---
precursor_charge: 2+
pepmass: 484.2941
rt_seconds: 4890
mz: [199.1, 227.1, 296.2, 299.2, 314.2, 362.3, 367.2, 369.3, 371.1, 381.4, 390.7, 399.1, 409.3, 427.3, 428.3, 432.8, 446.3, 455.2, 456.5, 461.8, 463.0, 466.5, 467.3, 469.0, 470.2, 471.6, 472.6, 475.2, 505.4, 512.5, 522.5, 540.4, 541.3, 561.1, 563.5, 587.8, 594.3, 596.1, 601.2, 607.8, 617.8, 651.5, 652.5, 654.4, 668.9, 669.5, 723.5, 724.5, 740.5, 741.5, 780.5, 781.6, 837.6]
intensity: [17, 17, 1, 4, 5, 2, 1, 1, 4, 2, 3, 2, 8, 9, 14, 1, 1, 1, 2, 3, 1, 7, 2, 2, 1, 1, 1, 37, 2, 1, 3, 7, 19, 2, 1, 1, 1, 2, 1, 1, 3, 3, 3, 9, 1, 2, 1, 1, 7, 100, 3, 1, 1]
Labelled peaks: 314.2 (y_2), 428.3 (y_3), 741.5 (y_6), 371.1 (y_6++), 227.1 (b_2), 540.4 (b_5), 654.4 (b_6), 522.5 (b_5-H2O), 199.1 (a_2), 475.2 (parent-H2O++)
Candidate peptides:
#1 IITIVNER(+10) [55%]
#2 IITVINER(+10) [40%]

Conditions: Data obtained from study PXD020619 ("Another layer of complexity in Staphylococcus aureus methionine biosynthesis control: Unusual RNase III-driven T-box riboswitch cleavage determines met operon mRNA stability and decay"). Sample from Staphylococcus aureus subsp. aureus str. Newman. Proteins were proteolysed with trypsin. Fragmentation | CID. Expect fragment mass errors of up to 0.5 m/z.